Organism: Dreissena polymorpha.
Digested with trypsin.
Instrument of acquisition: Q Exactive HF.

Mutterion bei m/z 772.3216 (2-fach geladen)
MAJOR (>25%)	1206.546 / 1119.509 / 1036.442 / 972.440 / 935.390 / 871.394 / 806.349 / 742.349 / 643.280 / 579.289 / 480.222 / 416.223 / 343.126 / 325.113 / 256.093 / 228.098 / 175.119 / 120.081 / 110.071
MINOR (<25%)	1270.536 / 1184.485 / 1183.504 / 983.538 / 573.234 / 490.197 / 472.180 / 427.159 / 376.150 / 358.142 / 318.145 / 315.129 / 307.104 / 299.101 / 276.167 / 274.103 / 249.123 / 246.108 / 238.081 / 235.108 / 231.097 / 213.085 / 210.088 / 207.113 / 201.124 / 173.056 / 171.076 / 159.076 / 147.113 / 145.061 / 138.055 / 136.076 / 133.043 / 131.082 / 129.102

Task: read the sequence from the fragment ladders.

A precursor at m/z 772.3216 with charge 2+ means a neutral mass of 1542.629 Da.

y ions in order from the C-terminus, measured from water plus a proton (19.018):
y1 175.119: +156.101 = R
y2 276.167: +101.048 = T
y4 480.222: +204.055 = a gap (could be G + M(+15.99), in either order)
y5 643.280: +163.058 = Y
y6 806.349: +163.069 = Y
y7 935.390: +129.041 = E
y8 1036.442: +101.052 = T
y9 1183.504: +147.062 = F
y10 1270.536: +87.032 = S
Going from the last y ion to the whole peptide (MH+): 273.10 = a gap (could be C(+57.02) + L/I, or S + W, in either order)

We read the b series from the N-terminus, starting from a proton (1.007):
b2 173.056: +172.049 = a gap (could be D + G, in either order)
b3 274.103: +101.047 = T

Result: <172.049>TSFTEYY<204.055>TR, incomplete where a mass is shown.

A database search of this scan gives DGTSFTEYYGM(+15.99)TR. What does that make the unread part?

The gap of 172.049 is DG, calculated 172.048.
The gap of 204.055 is GM(+15.99), calculated 204.057.
Total: 1542.630 Da calculated, 1542.629 Da from the precursor.

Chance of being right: 0.99
Fragment ions: 120.081 = imm(F), 131.082 = internal-GT-CO, 136.076 = imm(Y), 145.061 = a2, 159.076 = internal-GT, 173.056 = b2, 175.119 = y1, 207.113 = internal-SF-CO, 213.085 = internal-TE-H2O, 231.097 = internal-TE, 235.108 = internal-SF, 246.108 = a3, 249.123 = internal-FT, 256.093 = b3-H2O, 274.103 = b3, 276.167 = y2, 343.126 = b4-H2O, 416.223 = y4-CH4SO, 480.222 = y4, 490.197 = b5-H2O, 579.289 = y5-CH4SO, 643.280 = y5, 742.349 = y6-CH4SO, 806.349 = y6, 871.394 = y7-CH4SO, 935.390 = y7, 972.440 = y8-CH4SO, 1036.442 = y8, 1119.509 = y9-CH4SO, 1183.504 = y9, 1206.546 = y10-CH4SO, 1270.536 = y10